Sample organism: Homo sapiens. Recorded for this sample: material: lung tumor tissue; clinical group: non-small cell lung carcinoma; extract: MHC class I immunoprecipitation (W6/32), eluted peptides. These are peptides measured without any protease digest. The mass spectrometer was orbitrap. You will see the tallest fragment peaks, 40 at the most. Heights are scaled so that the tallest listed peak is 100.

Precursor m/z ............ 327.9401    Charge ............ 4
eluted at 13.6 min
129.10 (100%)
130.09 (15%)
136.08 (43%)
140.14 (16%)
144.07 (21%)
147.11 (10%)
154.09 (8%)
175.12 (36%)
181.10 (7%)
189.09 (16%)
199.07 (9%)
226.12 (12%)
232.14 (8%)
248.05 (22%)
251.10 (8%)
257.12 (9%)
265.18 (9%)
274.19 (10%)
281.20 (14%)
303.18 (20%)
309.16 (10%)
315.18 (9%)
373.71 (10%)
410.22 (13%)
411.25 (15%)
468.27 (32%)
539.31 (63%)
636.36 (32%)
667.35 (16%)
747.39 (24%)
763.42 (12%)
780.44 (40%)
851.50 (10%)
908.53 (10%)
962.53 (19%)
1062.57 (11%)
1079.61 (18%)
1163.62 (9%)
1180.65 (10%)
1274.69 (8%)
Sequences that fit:
- KTGNKIRYNSK (firm, 99%)
Monoisotopic mass: 1307.7310 Da
Mass error: +0.2 ppm
Intensity explained: 38%
Backbone bonds with an ion: 6 of 10
Peak identities: 129.10 [y1-H2O], 136.08 [imm Y], 780.44 [y6], 1079.61 [y9], 667.35 [y5], 130.09 [y1-NH3], 763.42 [y6-NH3], 1062.57 [y9-NH3], 908.53 [y7], 1180.65 [y10], 147.11 [y1], 1163.62 [y10-NH3]